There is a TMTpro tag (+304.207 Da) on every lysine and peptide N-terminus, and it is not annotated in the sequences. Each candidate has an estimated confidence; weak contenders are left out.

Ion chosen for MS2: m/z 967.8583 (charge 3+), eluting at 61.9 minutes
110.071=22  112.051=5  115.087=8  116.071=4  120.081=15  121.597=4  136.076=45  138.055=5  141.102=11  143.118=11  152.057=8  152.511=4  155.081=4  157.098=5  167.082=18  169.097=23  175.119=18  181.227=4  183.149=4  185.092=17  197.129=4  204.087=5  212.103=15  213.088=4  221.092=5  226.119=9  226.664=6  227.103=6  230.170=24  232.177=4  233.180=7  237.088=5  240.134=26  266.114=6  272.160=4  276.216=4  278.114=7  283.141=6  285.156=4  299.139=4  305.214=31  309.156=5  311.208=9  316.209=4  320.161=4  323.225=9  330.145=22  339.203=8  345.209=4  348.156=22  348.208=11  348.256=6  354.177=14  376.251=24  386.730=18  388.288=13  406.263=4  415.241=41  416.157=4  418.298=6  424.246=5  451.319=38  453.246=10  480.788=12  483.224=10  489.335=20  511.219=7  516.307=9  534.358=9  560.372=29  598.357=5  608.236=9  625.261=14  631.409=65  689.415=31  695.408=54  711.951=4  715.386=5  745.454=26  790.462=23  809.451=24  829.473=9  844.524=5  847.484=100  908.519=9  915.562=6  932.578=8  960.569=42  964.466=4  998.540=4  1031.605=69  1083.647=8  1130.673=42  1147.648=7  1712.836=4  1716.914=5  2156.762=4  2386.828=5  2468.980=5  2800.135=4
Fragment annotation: 451.319: y1 +K | 598.357: y2 +M[Oxidation] | 695.408: y3 +P | 348.208: y3++ | 809.451: y4 +N | 908.519: y5 +V | 1147.648: y8 +PAA | 376.251: b1 +A | 489.335: b2 +L | 560.372: b3 +A | 689.415: b4 +E | 790.462: b5 +T | 847.484: b6 +G | 960.569: b7 +I | 1031.605: b8 +A | 1130.673: b9 +V | 534.358: y2-CH4SO | 631.409: y3-CH4SO | 316.209: y3-CH4SO++ | 745.454: y4-CH4SO | 844.524: y5-CH4SO | 915.562: y6-CH4SO | 1083.647: y8-CH4SO | 829.473: b6-H2O | 348.256: a1 | 932.578: a7 | 141.102: int PA-CO | 157.098: int PS-CO | 167.082: int PS-H2O | 169.097: int PA | 185.092: int PS | 197.129: int VP | 212.103: int NP | 240.134: int PAA | 272.160: int TGI | 278.114: int YN | 283.141: int NPA | 285.156: int AVN | 330.145: int PSY-H2O | 339.203: int PAAV | 348.156: int PSY | 354.177: int NPAA | 453.246: int PAAVN | 511.219: int PSYY | 625.261: int PSYYN | 136.076: immonium Y | 305.214: cleaved tag
Possible sequences:
* ALAETGIAVPSYYNPAAVNPM[Oxidation]K [99%]
Molecular formula: C119[13C]14H211N27[15N]4O38S
Calculated monoisotopic mass: 2900.5603 Da
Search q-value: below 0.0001
Protein match: Arginine/serine-rich coiled-coil protein 2 (RSRC2, Q7L4I2)
Organism: Homo sapiens

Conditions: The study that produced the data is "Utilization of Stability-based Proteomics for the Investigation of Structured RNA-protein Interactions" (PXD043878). The sample was sourced from Homo sapiens. Sample details: strain: LNCaP; material: nuclear lysate. The proteins had been digested by trypsin. The spectra come from Orbitrap Exploris 480, and fragmentation was by HCD.